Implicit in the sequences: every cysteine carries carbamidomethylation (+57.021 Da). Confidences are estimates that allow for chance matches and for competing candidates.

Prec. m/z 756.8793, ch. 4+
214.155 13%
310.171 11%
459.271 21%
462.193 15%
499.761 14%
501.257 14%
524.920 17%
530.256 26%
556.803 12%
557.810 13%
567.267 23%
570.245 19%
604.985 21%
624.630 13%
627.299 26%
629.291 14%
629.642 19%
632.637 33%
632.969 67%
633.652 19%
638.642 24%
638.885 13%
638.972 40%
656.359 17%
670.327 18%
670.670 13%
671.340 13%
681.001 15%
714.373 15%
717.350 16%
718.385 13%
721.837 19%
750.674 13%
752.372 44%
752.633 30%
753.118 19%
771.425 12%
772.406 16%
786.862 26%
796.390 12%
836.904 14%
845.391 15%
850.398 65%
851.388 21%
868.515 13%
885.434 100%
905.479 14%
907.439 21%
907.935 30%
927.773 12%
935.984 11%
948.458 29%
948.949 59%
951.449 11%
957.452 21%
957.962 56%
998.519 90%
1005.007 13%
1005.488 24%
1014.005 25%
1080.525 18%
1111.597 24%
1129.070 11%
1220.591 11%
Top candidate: PGTLHDFHSHEIAEQLTLLDAELFYK (prob. 90%)
Bond coverage: 8 of 25
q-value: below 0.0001
Source protein: Rap guanine nucleotide exchange factor 1 (RAPGEF1, Q13905)
Protein positions: 833-858
Protein's organism: Homo sapiens
Marked peaks:
214.155 13% "none"
310.171 11% "y2"
459.271 21% "none"
462.193 15% "none"
499.761 14% "y8^2"
501.257 14% "none"
524.920 17% "none"
530.256 26% "none"
556.803 12% "none"
557.810 13% "none"
567.267 23% "b15^3"
570.245 19% "none"
604.985 21% "none"
624.630 13% "none"
627.299 26% "none"
629.291 14% "none"
629.642 19% "none"
632.637 33% "none"
632.969 67% "none"
633.652 19% "none"
638.642 24% "b17^3"
638.885 13% "none"
638.972 40% "b17^3 iso1"
656.359 17% "none"
670.327 18% "none"
670.670 13% "none"
671.340 13% "none"
681.001 15% "none"
714.373 15% "none"
717.350 16% "none"
718.385 13% "y12-H2O^2"
721.837 19% "b13^2"
750.674 13% "none"
752.372 44% "b20^3"
752.633 30% "p-NH3^4"
753.118 19% "none"
771.425 12% "none"
772.406 16% "none"
786.862 26% "none"
796.390 12% "none"
836.904 14% "none"
845.391 15% "none"
850.398 65% "b15^2"
851.388 21% "none"
868.515 13% "none"
885.434 100% "y7"
905.479 14% "none"
907.439 21% "none"
907.935 30% "none"
927.773 12% "none"
935.984 11% "none"
948.458 29% "b17-H2O^2"
948.949 59% "b17-NH3^2"
951.449 11% "none"
957.452 21% "b17^2"
957.962 56% "none"
998.519 90% "y8"
1005.007 13% "b18-H2O^2"
1005.488 24% "b18-NH3^2"
1014.005 25% "b18^2"
1080.525 18% "none"
1111.597 24% "y9"
1129.070 11% "y19^2"
1220.591 11% "none"

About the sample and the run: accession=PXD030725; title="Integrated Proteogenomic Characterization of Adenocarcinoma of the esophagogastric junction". The sample originates from Homo sapiens. Experimental condition: material: esophagogastric junction tissue. The digest was prepared with trypsin. Note that the instrument was autoflex.